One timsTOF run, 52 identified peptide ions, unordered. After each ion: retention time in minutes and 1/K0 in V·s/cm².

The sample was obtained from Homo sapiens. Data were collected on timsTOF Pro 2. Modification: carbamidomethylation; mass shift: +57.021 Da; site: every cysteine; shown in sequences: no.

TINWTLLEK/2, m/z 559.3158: 72.3 min, 1/K0 0.902
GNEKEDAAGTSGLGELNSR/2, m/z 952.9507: 40.8 min, 1/K0 1.141
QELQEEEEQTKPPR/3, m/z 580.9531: 32.3 min, 1/K0 0.885
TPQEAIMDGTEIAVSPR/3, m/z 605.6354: 69.2 min, 1/K0 0.895
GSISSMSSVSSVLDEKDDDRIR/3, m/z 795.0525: 62.2 min, 1/K0 1.009
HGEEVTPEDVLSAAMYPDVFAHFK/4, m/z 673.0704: 96.2 min, 1/K0 0.943
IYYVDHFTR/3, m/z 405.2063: 52.2 min, 1/K0 0.773
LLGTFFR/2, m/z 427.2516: 68.8 min, 1/K0 0.813
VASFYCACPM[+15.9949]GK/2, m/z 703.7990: 45.6 min, 1/K0 0.997
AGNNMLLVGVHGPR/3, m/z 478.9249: 58.5 min, 1/K0 0.845
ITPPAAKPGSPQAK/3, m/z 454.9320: 29.7 min, 1/K0 0.822
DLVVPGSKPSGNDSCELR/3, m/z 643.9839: 52.5 min, 1/K0 0.867
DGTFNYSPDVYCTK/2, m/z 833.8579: 61.6 min, 1/K0 1.067
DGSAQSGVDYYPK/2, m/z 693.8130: 44.6 min, 1/K0 0.994
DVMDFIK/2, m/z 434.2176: 71.4 min, 1/K0 0.798
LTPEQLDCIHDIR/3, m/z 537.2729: 59.6 min, 1/K0 0.859
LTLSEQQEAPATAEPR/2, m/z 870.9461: 50.3 min, 1/K0 1.097
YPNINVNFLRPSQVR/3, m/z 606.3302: 72.0 min, 1/K0 0.864
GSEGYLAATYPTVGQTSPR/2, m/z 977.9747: 61.9 min, 1/K0 1.174
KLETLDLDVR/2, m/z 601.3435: 56.9 min, 1/K0 0.978
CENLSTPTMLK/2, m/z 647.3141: 54.8 min, 1/K0 0.974
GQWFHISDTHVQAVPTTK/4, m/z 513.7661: 59.9 min, 1/K0 0.907
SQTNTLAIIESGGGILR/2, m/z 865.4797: 84.5 min, 1/K0 1.102
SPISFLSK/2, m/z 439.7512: 60.0 min, 1/K0 0.811
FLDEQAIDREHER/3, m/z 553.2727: 40.9 min, 1/K0 0.859
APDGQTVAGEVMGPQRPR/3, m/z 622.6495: 48.3 min, 1/K0 0.918
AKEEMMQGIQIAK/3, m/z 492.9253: 50.2 min, 1/K0 0.795
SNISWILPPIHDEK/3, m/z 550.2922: 75.5 min, 1/K0 0.835
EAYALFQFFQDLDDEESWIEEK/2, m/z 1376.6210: 106.7 min, 1/K0 1.395
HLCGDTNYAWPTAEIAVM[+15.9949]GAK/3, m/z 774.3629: 69.7 min, 1/K0 1.064
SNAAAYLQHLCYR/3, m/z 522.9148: 58.3 min, 1/K0 0.853
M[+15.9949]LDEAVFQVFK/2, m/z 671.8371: 82.4 min, 1/K0 0.976
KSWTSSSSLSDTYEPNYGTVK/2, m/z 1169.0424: 57.2 min, 1/K0 1.269
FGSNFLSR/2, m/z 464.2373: 55.1 min, 1/K0 0.822
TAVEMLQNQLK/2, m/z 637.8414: 60.7 min, 1/K0 0.977
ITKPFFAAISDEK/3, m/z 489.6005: 60.8 min, 1/K0 0.837
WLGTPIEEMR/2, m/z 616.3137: 69.6 min, 1/K0 0.947
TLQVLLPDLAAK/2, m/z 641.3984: 82.1 min, 1/K0 0.992
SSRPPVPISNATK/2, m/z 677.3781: 34.8 min, 1/K0 0.974
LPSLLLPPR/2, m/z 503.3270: 74.1 min, 1/K0 0.892
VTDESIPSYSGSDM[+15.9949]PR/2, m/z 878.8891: 48.9 min, 1/K0 1.080
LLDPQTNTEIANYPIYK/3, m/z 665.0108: 73.2 min, 1/K0 0.969
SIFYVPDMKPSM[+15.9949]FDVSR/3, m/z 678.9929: 80.1 min, 1/K0 0.878
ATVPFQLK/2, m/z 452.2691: 58.3 min, 1/K0 0.812
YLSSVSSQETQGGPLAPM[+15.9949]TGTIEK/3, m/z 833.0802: 60.9 min, 1/K0 0.998
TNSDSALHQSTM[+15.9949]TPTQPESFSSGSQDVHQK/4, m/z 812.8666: 42.6 min, 1/K0 1.039
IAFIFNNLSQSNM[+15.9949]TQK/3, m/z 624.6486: 75.8 min, 1/K0 0.896
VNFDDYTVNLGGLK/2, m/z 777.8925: 79.7 min, 1/K0 1.039
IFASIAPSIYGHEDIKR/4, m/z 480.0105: 61.4 min, 1/K0 0.840
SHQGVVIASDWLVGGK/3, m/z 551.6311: 69.0 min, 1/K0 0.792
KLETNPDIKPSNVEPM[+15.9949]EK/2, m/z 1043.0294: 41.0 min, 1/K0 1.222
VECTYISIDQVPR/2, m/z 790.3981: 65.8 min, 1/K0 1.067